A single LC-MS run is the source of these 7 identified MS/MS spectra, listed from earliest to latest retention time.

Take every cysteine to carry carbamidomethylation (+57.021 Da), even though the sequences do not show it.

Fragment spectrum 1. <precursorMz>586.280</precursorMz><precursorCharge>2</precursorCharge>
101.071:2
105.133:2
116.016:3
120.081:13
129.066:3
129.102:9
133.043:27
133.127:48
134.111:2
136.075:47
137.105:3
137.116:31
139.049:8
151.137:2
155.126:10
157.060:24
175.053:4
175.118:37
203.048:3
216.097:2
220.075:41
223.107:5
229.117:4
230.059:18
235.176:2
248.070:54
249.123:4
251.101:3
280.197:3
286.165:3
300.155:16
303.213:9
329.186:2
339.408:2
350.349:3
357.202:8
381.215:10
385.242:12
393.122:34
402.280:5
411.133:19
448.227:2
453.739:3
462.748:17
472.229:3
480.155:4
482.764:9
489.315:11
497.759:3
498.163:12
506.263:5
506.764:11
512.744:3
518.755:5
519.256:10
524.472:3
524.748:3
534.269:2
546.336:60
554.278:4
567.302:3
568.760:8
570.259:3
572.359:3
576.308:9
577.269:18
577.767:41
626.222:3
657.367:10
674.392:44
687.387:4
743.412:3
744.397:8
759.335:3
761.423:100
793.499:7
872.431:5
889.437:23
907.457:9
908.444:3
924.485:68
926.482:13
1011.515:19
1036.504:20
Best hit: CSYSQGSVKR
Confidence in the match: 99%
PTMs: only the fixed ones | Molecular formula: C47H78N16O17S | Monoisotopic mass: 1170.5452 Da
Matched peaks: 761.42 [y7]; 924.49 [y8]; 546.34 [y5]; 248.07 [b2]; 136.08 [imm(Y)]; 674.39 [y6]; 220.08 [a2]; 577.77 [parent-NH3(2+)]; 175.12 [y1]; 393.12 [b3-H2O]; 133.04 [a1]; 411.13 [b3]; 1011.52 [y9]; 230.06 [b2-H2O]; 577.27 [parent-H2O(2+)]; 462.75 [y8(2+)]; 498.16 [b4]; 489.32 [y4]; 657.37 [y6-NH3]; 381.22 [y7(2+)]; 907.46 [y8-NH3]; 303.21 [y2]; 744.40 [y7-NH3]; 506.26 [y9(2+)]; 402.28 [y3]; 223.11 [internal SY-CO]; 480.16 [b4-H2O]; 626.22 [b5]; 251.10 [internal SY]; 743.41 [y7-H2O]; 453.74 [y8-H2O(2+)]; 216.10 [internal SQ]; 329.19 [y6-NH3(2+)]; 101.07 [imm(Q)]

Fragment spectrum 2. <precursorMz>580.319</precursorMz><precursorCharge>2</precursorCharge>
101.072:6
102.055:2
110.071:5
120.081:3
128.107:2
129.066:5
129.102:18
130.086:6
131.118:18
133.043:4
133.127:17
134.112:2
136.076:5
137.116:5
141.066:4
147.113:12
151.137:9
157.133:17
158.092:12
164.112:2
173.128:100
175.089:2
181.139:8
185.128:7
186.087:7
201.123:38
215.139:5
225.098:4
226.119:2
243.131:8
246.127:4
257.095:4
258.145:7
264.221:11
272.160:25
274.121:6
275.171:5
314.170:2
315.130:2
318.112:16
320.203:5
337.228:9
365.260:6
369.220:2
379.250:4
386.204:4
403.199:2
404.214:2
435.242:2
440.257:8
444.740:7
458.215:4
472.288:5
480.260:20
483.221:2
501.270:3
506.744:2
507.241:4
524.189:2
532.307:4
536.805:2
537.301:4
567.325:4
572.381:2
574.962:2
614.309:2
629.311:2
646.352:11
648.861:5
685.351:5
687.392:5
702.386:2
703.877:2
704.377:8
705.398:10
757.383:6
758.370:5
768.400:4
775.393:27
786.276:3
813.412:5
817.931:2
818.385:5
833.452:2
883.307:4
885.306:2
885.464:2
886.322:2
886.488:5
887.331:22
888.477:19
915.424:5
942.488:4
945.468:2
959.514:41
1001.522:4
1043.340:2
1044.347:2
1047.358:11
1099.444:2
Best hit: SIAIENKEQK
Confidence in the match: 99%
PTMs: none | Molecular formula: C49H86N14O18 | Monoisotopic mass: 1158.6245 Da
Matched peaks: 173.13 [a2]; 959.51 [y8]; 201.12 [b2]; 775.39 [y6]; 272.16 [b3]; 480.26 [y8(2+)]; 888.48 [y7]; 129.10 [y1-H2O]; 157.13 [internal IA-CO]; 147.11 [y1]; 646.35 [y5]; 243.13 [internal IE]; 185.13 [internal IA]; 258.15 [y2-NH3]; 444.74 [y7(2+)]; 130.09 [y1-NH3]; 101.07 [imm(Q)]; 757.38 [y6-H2O]; 215.14 [internal IE-CO]; 275.17 [y2]; 758.37 [y6-NH3]; 532.31 [y4]; 386.20 [y3-H2O]; 942.49 [y8-NH3]; 102.06 [imm(E)]; 885.46 [b8]; 536.81 [y9(2+)]; 404.21 [y3]; 314.17 [internal AIE]

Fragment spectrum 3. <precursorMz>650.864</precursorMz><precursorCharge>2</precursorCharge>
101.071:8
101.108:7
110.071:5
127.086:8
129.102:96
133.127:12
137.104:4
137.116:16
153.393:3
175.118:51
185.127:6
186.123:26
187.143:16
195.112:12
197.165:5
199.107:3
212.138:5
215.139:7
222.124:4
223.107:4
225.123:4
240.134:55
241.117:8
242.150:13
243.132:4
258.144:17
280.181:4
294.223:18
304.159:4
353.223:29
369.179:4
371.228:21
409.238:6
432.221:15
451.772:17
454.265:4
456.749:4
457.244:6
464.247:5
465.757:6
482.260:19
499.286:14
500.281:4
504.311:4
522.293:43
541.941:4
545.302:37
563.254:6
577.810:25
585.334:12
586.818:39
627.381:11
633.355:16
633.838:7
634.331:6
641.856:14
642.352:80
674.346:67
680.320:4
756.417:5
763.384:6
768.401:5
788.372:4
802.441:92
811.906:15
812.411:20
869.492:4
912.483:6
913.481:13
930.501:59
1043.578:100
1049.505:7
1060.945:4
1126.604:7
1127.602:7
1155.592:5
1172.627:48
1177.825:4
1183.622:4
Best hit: KELQKELQER
Confidence in the match: 99%
PTMs: none | Molecular formula: C55H97N17O19 | Monoisotopic mass: 1299.7147 Da
Matched peaks: 1043.58 [y8]; 802.44 [y6]; 642.35 [parent-NH3(2+)]; 674.35 [y5]; 930.50 [y7]; 240.13 [b2-H2O]; 175.12 [y1]; 1172.63 [y9]; 522.29 [y8(2+)]; 586.82 [y9(2+)]; 545.30 [y4]; 353.22 [b3-H2O]; 577.81 [y9-H2O(2+)]; 371.23 [b3]; 482.26 [b4-NH3]; 258.14 [b2]; 432.22 [y3]; 499.29 [b4]; 641.86 [parent-H2O(2+)]; 242.15 [internal LQ]; 913.48 [y7-NH3]; 627.38 [b5]; 241.12 [b2-NH3]; 101.07 [imm(Q)]; 101.11 [a1]; 1127.60 [b9+i]; 1126.60 [b9]; 215.14 [internal EL-CO]; 457.24 [y7-NH3(2+)]; 912.48 [y7-H2O]; 465.76 [y7(2+)]; 756.42 [b6]; 1155.59 [y9-NH3]; 456.75 [y7-H2O(2+)]; 225.12 [internal EL-H2O]; 243.13 [internal EL]; 304.16 [y2]

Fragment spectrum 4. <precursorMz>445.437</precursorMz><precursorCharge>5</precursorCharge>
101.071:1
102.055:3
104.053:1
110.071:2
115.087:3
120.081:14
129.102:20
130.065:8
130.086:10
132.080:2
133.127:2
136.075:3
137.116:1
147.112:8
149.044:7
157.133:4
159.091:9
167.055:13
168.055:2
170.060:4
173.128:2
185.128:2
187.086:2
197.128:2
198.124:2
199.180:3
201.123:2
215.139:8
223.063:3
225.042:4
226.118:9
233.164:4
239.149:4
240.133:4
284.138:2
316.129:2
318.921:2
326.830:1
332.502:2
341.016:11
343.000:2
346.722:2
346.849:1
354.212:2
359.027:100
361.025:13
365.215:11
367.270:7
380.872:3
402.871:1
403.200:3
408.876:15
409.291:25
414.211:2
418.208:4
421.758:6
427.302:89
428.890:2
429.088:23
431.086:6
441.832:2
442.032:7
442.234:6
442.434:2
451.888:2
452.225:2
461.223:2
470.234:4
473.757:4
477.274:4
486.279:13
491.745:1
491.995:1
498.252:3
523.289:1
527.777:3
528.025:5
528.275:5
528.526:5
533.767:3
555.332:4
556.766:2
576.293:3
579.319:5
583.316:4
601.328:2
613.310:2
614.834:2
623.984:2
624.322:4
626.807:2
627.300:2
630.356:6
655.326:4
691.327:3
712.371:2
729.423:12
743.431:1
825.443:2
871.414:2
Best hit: PQKPWDKDAWEIPRESIK
Confidence in the match: 99%
PTMs: none | Molecular formula: C102H155N27O29 | Monoisotopic mass: 2222.1484 Da
Matched peaks: 129.10 [y1-H2O]; 486.28 [y8(2+)]; 729.42 [y6]; 365.22 [y6(2+)]; 130.09 [y1-NH3]; 226.12 [b2]; 159.09 [imm(W)]; 147.11 [y1]; 442.03 [parent-NH3(5+)]; 421.76 [y7(2+)]; 442.23 [parent-NH3(5+)+i]; 579.32 [y9(2+)]; 655.33 [b16(3+)]; 477.27 [y8-H2O(2+)]; 624.32 [y15(3+)+i]; 418.21 [b10(3+)]; 691.33 [b11(2+)]; 533.77 [b9(2+)]; 102.06 [imm(E)]; 498.25 [b8(2+)]; 623.98 [y15(3+)]; 441.83 [parent-H2O(5+)]; 614.83 [y10(2+)]; 332.50 [b8(3+)]; 461.22 [b11(3+)]; 442.43 [parent-NH3(5+)+2i]; 198.12 [a2]; 354.21 [b3]; 626.81 [b10(2+)]; 101.07 [imm(Q)]

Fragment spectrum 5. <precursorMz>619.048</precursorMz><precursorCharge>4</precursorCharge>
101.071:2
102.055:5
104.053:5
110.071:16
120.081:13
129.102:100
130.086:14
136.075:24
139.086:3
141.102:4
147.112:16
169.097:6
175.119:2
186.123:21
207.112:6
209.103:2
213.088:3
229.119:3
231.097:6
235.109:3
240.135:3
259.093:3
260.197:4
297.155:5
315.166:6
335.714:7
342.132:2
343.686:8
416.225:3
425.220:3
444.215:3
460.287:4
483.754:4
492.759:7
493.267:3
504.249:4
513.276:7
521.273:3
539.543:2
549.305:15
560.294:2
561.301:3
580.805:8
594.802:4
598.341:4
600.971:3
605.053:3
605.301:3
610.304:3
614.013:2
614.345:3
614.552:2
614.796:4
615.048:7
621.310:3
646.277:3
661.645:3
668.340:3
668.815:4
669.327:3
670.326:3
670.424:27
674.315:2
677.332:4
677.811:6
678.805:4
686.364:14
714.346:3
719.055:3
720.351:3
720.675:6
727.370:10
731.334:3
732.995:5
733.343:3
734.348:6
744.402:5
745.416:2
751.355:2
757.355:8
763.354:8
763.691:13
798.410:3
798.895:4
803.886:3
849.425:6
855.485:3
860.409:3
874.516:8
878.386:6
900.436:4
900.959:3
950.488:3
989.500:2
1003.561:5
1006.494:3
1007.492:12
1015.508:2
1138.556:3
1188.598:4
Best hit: GKEETEGFKIDTMGTYHGMTLK
Confidence in the match: 99%
PTMs: none | Molecular formula: C107H169N27O36S2 | Monoisotopic mass: 2472.1665 Da
Matched peaks: 129.10 [y1-H2O]; 136.08 [imm(Y)]; 186.12 [b2]; 110.07 [imm(H)]; 147.11 [y1]; 549.31 [y5]; 130.09 [y1-NH3]; 686.36 [y6]; 120.08 [imm(F)]; 763.69 [y20(3+)+i]; 1007.49 [y9]; 763.35 [y20(3+)]; 343.69 [y6(2+)]; 615.05 [parent-NH3(4+)+i]; 677.81 [y12(2+)]; 169.10 [b2-NH3]; 734.35 [y13(2+)]; 849.43 [y7]; 315.17 [b3]; 878.39 [b8]; 231.10 [internal ET]; 104.05 [imm(M)]; 297.16 [b3-H2O]; 102.06 [imm(E)]; 614.80 [parent-NH3(4+)]; 668.82 [y12-H2O(2+)]; 504.25 [y9(2+)]; 677.33 [y18(3+)]; 260.20 [y2]; 900.44 [y16(2+)]; 229.12 [internal ID]; 444.22 [b4]; 950.49 [y8]; 720.35 [y19(3+)]; 803.89 [b15-H2O(2+)]; 798.41 [y14(2+)]; 731.33 [b7]; 1006.49 [b9]; 259.09 [internal EE]; 425.22 [y7(2+)]; 1138.56 [y10]; 669.33 [y6-NH3]; 213.09 [internal ET-H2O]; 989.50 [y9-H2O]; 614.55 [parent-H2O(4+)]; 560.29 [b10(2+)]; 1015.51 [y18(2+)]

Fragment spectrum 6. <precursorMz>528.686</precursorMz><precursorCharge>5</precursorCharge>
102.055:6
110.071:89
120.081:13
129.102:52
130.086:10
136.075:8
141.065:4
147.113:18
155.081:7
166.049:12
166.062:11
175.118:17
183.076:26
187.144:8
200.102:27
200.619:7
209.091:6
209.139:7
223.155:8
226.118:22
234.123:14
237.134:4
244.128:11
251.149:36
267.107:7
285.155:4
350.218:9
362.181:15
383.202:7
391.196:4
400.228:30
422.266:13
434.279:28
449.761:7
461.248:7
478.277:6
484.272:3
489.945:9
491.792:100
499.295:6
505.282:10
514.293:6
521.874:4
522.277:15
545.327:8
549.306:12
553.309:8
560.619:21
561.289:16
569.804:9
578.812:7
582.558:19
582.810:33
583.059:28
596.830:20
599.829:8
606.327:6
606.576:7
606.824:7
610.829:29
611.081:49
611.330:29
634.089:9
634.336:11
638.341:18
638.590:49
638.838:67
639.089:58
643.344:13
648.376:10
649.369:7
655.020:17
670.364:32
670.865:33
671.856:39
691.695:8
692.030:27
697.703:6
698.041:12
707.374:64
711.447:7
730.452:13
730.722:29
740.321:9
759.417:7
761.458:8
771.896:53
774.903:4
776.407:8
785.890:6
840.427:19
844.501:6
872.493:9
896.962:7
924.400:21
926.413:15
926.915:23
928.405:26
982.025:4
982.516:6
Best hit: AQLHVQGLLHEAGSTDDRIVVPQR
Confidence in the match: 99%
PTMs: none | Molecular formula: C113H187N37O36 | Monoisotopic mass: 2638.3939 Da
Matched peaks: 491.79 [y8(2+)]; 110.07 [imm(H)]; 707.37 [y13(2+)]; 771.90 [b15(2+)]; 671.86 [y12(2+)]; 400.23 [y3]; 730.72 [y20(3+)]; 434.28 [y7(2+)]; 200.10 [b2]; 183.08 [b2-NH3]; 560.62 [y15(3+)]; 840.43 [y15(2+)]; 655.02 [y18(3+)]; 175.12 [y1]; 643.34 [y11(2+)]; 549.31 [b5]; 698.04 [y19(3+)+i]; 634.34 [y11-H2O(2+)]; 350.22 [internal LHV]; 599.83 [y10(2+)]; 776.41 [y21(3+)]; 711.45 [y6]; 200.62 [y3(2+)]; 896.96 [y16(2+)]; 383.20 [y3-NH3]; 499.30 [y4]; 697.70 [y19(3+)]; 102.06 [imm(E)]; 478.28 [internal QLHV]; 982.03 [y18(2+)]; 285.16 [internal VQG]

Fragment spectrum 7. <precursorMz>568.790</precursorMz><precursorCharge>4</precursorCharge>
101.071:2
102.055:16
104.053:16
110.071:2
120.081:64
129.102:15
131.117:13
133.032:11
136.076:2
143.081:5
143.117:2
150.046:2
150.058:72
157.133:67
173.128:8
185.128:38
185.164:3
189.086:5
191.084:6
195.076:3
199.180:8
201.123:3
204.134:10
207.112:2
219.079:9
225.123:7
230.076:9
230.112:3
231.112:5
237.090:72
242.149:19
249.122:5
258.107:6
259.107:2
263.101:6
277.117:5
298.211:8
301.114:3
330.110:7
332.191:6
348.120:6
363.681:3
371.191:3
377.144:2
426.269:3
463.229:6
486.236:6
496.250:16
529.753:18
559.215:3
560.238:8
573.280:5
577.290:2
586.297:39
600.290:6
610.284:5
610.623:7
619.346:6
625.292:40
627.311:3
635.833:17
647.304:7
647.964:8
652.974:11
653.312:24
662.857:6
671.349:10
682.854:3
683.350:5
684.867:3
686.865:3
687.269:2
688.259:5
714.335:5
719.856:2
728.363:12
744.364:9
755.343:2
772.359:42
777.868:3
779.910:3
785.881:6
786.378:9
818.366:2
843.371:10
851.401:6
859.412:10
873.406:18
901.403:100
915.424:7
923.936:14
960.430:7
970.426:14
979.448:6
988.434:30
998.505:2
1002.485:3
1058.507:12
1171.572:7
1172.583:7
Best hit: ALLQEFDNAVLSKENHMQGK
Confidence in the match: 99%
PTMs: none | Molecular formula: C98H158N28O32S | Monoisotopic mass: 2271.1318 Da
Matched peaks: 157.13 [a2]; 120.08 [imm(F)]; 586.30 [y10(2+)]; 185.13 [b2]; 529.75 [y9(2+)]; 635.83 [y11(2+)]; 104.05 [imm(M)]; 102.06 [imm(E)]; 129.10 [y1-H2O]; 923.94 [y16(2+)]; 1058.51 [y9]; 728.36 [y13(2+)]; 671.35 [y12(2+)]; 204.13 [y2]; 859.41 [y15(2+)]; 843.37 [y7]; 786.38 [y14(2+)+i]; 298.21 [b3]; 1172.58 [y10+i]; 1171.57 [y10]; 915.42 [y16-NH3(2+)]; 785.88 [y14(2+)]; 332.19 [y3]; 979.45 [y17-NH3(2+)]; 486.24 [y8(2+)]; 600.29 [y5]; 463.23 [y4]; 714.34 [y6]; 573.28 [y15(3+)]; 301.11 [internal DNA]; 371.19 [internal LQE]; 1002.49 [b9]; 779.91 [b14(2+)]; 627.31 [y11-NH3(2+)]; 426.27 [b4]; 377.14 [internal FDN]; 110.07 [imm(H)]; 719.86 [y13-NH3(2+)]; 101.07 [imm(Q)]; 577.29 [y10-H2O(2+)]

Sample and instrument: In terms of species, the sample is from Homo sapiens. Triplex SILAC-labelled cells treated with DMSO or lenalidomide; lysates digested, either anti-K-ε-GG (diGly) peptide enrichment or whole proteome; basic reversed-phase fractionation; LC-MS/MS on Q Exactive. Conditions of this sample: extract: whole proteome; method: triplex SILAC (light/medium/heavy), basic reversed-phase fractionation, Q Exactive; silac mix: light lenalidomide 1 uM, medium lenalidomide 10 uM, heavy DMSO; fraction: 09. Protease used: trypsin. The method of fragmentation was HCD.